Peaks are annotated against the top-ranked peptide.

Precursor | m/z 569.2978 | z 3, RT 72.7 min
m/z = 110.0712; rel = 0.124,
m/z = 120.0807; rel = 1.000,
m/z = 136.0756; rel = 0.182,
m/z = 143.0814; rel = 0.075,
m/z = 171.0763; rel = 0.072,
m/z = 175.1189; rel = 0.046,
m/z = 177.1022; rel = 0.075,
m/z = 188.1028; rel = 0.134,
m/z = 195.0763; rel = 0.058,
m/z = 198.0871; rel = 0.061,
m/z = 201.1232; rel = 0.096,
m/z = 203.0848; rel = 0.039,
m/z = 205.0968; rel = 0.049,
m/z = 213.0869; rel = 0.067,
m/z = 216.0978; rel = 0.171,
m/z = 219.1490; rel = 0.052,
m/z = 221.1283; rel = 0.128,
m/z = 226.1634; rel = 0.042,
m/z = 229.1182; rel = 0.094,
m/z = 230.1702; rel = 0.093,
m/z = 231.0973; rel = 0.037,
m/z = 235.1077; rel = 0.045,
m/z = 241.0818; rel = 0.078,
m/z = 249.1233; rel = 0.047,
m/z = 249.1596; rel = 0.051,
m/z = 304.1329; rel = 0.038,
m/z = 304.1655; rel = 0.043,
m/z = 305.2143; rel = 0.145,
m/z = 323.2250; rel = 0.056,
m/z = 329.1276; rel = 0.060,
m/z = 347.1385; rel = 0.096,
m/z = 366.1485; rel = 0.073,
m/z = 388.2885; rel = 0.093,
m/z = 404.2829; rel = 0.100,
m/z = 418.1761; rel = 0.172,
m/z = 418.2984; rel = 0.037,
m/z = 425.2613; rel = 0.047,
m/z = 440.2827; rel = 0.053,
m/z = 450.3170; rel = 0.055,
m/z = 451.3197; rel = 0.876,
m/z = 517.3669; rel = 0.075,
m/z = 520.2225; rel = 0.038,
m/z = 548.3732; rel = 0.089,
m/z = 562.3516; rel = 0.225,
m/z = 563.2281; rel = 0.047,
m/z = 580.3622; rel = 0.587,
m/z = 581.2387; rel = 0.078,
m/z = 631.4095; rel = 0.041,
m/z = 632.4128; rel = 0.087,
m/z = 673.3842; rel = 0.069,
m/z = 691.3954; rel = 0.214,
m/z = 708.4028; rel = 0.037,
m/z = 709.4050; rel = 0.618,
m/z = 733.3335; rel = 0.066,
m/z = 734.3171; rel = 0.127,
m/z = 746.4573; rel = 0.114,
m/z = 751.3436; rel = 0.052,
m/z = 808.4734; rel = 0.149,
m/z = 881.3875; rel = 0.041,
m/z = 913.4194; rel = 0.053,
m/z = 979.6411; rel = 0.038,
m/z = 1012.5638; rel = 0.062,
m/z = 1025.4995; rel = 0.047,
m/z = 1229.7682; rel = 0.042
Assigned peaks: 120.0807 immonium F, 451.3197 y1, 709.4050 y3, 580.3622 y2, 562.3516 y2-H2O, 691.3954 y3-H2O, 136.0756 immonium Y, 418.1761 b4, 216.0978 b2, 808.4734 y4, 305.2143 tag ion, 188.1028 a2, 734.3171 b7-NH3, 347.1385 b3, 201.1232 int(VE-CO), 229.1182 int(VE), 581.2387 b5, 177.1022 int(GF-CO), 366.1485 int(MAY), 733.3335 b7-H2O, 1012.5638 y6, 198.0871 b2-H2O, 329.1276 b3-H2O, 751.3436 b7, 205.0968 int(GF), 563.2281 b5-H2O, 235.1077 int(AY), 304.1655 int(GFV), 226.1634 y1^2+, 881.3875 b8-NH3, 203.0848 int(MA), 304.1329 int(TMA)
Likeliest peptide: NTMAYIGFVEEK[TMTpro] (prob. 99%)
Modifications: a TMTpro tag on K12 | Theoretical neutral mass: 1704.8717 Da | Error: -0.1 ppm | Explained intensity: 73% | Neutral mass: 1704.872 Da | Order not fixed by the main ion series: N1-T2

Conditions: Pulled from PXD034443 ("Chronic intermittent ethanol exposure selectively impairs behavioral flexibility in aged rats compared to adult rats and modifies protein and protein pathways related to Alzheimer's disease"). Sampled organism(s): Rattus norvegicus. The sample: material: hippocampus; time: young adult (8 weeks old at start); tmt mix: ethanol gavage and water gavage rats; fraction: 20. The proteins had been digested by trypsin. Instrument of acquisition: Q Exactive HF.